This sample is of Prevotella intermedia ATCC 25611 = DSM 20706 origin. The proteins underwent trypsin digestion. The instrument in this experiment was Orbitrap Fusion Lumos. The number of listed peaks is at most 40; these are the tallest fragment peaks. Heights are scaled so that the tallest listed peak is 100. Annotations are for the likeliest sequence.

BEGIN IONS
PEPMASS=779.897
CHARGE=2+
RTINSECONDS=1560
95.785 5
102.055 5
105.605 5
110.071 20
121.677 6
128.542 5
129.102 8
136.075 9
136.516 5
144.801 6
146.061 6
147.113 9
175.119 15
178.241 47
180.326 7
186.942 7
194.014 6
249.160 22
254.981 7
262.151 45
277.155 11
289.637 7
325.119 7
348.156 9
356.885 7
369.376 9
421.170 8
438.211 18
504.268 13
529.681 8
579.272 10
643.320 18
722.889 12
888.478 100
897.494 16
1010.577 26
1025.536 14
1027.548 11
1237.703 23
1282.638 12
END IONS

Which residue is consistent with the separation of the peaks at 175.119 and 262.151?
Peak-to-peak difference 87.032; matches serine (S), residue mass 87.032.

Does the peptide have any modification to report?
No, none.

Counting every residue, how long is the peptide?
Peptide length = 13 residues.

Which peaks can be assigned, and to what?
175.119 y1 +R
262.151 y2 +S
579.272 y5 +TTD
888.478 y8 +PVI
1025.536 y9 +H
1282.638 y11 +EQ
277.155 b2 +LY
504.268 y9-H2O++
249.160 a2
421.170 int. YEQ
102.055 immonium E
110.071 immonium H
136.075 immonium Y

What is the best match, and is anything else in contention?
LYEQHPVITTDSR
Confidence: very high

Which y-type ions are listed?
y1, y2, y5, y8, y9 and y11.

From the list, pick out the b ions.
b2.